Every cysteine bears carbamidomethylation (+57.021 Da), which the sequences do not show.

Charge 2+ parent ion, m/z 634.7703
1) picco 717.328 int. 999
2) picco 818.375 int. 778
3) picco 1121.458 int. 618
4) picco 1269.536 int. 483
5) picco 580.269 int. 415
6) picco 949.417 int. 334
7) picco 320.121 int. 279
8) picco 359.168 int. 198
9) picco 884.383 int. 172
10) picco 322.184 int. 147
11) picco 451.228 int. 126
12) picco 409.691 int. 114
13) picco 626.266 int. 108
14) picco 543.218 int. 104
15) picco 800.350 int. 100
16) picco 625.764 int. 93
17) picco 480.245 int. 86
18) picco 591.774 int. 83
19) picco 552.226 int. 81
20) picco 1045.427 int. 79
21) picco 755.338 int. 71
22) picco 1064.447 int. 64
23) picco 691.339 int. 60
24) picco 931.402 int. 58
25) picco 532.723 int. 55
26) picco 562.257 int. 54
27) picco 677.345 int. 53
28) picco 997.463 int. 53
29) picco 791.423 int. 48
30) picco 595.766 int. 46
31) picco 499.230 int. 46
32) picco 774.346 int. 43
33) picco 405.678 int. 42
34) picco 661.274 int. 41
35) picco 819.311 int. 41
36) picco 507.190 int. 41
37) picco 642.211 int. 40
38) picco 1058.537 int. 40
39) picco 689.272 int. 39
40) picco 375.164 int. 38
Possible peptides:
1. FGDMTHEEFR - firm
Modifications: none | Share of listed intensity explained: 74% | Backbone bonds with an ion: 8 of 9 | Order taken from the database: F9-R10
Labelled peaks:
717.328 y5
818.375 y6
1121.458 y9
580.269 y4
949.417 y7
320.121 b3
359.168 y5^2
322.184 y2
451.228 y3
409.691 y6^2
626.266 precursor-H2O^2 iso1
543.218 internal-HEEF
625.764 precursor-H2O^2
552.226 y9-H2O^2
1064.447 y8
931.402 y7-H2O
532.723 y8^2
562.257 y4-H2O
661.274 a6
689.272 b6

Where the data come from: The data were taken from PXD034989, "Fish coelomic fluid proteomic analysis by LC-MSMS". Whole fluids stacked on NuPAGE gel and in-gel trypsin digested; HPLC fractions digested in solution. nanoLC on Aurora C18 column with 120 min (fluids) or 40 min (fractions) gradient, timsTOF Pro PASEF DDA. The enzyme used for digestion was trypsin. Spectra from timsTOF Pro.